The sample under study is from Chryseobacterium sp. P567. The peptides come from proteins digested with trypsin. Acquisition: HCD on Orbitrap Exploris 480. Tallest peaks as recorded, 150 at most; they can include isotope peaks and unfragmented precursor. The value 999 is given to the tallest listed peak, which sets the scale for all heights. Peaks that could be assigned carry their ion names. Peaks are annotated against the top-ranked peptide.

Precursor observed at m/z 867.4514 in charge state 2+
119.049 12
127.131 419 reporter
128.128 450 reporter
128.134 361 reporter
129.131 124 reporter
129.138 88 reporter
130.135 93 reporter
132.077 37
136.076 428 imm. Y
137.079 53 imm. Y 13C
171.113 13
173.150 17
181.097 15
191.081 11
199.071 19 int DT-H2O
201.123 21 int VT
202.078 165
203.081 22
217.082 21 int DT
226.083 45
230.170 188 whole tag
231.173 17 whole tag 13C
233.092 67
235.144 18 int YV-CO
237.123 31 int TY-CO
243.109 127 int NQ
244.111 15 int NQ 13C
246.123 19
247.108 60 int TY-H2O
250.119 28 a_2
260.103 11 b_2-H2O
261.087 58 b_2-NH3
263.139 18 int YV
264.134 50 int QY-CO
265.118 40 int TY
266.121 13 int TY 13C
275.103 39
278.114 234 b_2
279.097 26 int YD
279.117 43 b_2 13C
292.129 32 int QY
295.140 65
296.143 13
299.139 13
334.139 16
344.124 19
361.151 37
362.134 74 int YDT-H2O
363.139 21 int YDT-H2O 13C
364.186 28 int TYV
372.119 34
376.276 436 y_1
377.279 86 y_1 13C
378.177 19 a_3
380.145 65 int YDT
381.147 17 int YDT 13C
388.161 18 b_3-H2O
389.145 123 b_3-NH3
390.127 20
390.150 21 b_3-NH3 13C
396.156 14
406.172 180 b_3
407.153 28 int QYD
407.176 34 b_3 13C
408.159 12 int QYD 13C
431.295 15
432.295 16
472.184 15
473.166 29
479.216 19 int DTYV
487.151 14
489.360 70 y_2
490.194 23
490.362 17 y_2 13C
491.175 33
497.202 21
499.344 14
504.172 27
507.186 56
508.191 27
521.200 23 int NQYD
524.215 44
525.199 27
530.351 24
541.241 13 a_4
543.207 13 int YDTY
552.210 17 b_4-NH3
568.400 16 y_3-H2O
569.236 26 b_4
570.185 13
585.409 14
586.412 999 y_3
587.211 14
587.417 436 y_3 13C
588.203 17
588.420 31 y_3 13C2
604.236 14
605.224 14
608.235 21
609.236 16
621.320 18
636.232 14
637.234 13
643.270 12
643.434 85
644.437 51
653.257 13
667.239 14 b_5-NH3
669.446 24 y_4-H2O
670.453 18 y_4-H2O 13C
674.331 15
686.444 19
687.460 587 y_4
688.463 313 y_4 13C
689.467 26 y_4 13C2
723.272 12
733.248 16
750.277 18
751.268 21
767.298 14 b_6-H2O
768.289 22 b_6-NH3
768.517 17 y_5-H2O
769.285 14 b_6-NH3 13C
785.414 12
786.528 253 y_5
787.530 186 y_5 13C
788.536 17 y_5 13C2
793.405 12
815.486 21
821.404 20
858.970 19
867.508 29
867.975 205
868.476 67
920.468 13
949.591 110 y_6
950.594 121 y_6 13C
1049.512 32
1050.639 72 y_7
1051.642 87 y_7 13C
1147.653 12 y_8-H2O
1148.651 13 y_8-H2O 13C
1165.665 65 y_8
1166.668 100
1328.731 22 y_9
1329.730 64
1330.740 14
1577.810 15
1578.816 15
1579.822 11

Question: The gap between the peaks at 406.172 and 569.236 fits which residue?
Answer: gap=163.064; residue=tyrosine (Y); residue mass=163.063

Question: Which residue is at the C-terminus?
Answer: Residue: lysine (K).

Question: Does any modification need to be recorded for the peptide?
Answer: Yes. Reportable: a TMT 6/10/11-plex tag on K12.

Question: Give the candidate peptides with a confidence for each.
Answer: YNQYDTYVTPLK(+229.16)
Match probability: 99%

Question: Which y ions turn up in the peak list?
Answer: y1, y2, y3, y4, y5, y6, y7, y8 and y9.

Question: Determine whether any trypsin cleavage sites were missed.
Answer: There are none.

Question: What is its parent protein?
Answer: Oleate hydratase (AOB46_04165, A0A0N1KUA5, Chryseobacterium indologenes), residues 263 to 274; the same sequence is also encoded elsewhere (other genes: 1).

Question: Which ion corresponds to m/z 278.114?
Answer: m/z 278.114: b_2, the first 2 residues (YN), charge 1+.